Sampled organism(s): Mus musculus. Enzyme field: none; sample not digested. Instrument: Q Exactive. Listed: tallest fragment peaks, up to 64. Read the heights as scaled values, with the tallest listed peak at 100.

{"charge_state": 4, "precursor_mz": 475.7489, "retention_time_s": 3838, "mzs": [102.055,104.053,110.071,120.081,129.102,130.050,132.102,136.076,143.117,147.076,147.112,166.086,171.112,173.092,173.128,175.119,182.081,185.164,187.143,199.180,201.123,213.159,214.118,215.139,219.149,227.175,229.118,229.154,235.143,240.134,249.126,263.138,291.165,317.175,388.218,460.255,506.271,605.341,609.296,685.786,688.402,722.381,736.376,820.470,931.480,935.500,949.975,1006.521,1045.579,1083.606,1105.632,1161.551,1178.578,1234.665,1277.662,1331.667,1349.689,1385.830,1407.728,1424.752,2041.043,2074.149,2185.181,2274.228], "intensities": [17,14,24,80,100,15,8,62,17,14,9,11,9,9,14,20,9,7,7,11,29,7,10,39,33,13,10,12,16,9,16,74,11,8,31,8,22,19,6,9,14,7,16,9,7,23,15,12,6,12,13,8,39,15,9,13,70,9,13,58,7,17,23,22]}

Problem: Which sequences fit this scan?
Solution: (ac)-SKRHRLDLGEDYPSGK (prob. 0.99)

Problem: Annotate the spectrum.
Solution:
* 102.06 = a1
* 110.07 = imm H
* 129.10 = y1-H2O
* 130.05 = b1
* 136.08 = imm Y
* 147.11 = y1
* 240.13 = b2-H2O
* 291.17 = y3
* 388.22 = y4
* 1234.67 = b10
* 1331.67 = b11-H2O
* 1349.69 = b11

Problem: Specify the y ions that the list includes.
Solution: y1, y3 and y4.

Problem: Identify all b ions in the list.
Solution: b1, b10 and b11.